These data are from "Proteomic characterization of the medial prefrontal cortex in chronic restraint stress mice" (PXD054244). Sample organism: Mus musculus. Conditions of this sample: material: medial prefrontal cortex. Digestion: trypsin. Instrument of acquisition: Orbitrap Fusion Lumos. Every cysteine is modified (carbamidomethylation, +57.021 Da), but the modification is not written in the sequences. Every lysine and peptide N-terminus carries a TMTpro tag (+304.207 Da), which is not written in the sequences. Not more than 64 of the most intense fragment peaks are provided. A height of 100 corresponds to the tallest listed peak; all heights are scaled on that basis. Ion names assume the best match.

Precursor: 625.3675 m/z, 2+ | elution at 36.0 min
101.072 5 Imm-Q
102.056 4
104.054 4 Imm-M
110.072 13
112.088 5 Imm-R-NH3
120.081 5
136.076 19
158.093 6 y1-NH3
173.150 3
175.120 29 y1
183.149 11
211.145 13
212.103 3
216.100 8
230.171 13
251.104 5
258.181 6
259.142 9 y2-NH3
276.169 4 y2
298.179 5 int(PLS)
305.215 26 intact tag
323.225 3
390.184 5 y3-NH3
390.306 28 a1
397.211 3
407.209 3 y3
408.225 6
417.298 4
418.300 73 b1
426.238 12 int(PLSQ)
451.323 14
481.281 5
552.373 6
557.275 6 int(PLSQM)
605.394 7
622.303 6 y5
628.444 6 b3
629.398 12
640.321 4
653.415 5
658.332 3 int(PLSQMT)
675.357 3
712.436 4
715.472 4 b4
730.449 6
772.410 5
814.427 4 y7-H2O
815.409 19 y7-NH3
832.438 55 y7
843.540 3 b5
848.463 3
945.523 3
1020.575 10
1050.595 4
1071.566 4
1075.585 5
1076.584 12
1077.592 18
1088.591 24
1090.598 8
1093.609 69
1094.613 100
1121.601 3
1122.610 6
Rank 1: IPLSQMTR
Confidence in the match: 99%
Monoisotopic mass: 1248.7185 Da
Precursor error: +1.6 ppm
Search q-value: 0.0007
Order not fixed by the main ion series: P2-L3